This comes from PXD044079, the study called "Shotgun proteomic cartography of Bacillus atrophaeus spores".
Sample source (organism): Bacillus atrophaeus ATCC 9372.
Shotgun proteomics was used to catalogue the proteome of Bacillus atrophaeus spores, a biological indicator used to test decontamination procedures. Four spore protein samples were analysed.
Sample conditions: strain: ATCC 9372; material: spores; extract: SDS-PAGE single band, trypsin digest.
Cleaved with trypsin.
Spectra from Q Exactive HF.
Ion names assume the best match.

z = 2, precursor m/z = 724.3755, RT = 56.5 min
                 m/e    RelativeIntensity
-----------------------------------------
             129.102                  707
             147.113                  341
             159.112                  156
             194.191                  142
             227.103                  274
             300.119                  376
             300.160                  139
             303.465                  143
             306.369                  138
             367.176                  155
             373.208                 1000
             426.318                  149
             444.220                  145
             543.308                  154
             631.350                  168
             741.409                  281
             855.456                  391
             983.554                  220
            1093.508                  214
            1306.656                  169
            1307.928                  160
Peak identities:
147.11,y1
373.21,y3
543.31,y5
741.41,y7
855.46,y8
983.55,y9
129.10,y1-H2O
300.12,b3-H2O
444.22,b8-H2O²⁺
227.10,internal PE
Candidates:
  DTTFKNPTGLPEK | 0.99
PTMs: none
Monoisotopic mass: 1446.7355 Da
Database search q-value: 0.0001